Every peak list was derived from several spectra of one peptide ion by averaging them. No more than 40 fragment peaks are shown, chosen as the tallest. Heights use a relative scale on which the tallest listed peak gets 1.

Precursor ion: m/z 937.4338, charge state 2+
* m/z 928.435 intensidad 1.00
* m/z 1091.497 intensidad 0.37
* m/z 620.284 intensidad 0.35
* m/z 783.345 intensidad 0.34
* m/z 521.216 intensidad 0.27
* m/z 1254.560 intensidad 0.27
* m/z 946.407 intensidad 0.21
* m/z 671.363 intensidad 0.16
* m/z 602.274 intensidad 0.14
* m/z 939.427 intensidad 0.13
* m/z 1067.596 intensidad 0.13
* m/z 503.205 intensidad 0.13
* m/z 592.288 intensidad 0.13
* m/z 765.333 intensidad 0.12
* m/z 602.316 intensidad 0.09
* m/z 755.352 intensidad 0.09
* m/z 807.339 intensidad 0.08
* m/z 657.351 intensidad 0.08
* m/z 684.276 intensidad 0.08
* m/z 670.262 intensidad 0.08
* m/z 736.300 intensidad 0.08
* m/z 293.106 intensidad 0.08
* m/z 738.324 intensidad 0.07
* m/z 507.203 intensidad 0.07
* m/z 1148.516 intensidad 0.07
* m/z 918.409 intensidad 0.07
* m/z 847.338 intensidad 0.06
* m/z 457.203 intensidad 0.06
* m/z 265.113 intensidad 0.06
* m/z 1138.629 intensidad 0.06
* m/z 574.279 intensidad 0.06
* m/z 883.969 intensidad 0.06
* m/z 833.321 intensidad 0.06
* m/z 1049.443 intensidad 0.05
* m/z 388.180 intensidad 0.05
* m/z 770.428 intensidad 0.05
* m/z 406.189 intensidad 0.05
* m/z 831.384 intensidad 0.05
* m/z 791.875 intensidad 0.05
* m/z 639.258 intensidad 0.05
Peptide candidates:
1. EYLDVYYPNDGELQR (99%)
PTMs: none; Backbone bonds with an ion: 8 of 14
What each peak is: y5 at 602.316 | y7 at 831.384 | y8 at 928.435 | y9 at 1091.497 | y10 at 1254.560 | b2 at 293.106 | b3 at 406.189 | b4 at 521.216 | b5 at 620.284 | b6 at 783.345 | b7 at 946.407 | b3-H2O at 388.180 | b4-H2O at 503.205 | b5-H2O at 602.274 | b6-H2O at 765.333 | a2 at 265.113 | a5 at 592.288 | a6 at 755.352 | a7 at 918.409

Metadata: Sampled organism(s): Zea mays. Method used for fragmentation: CID.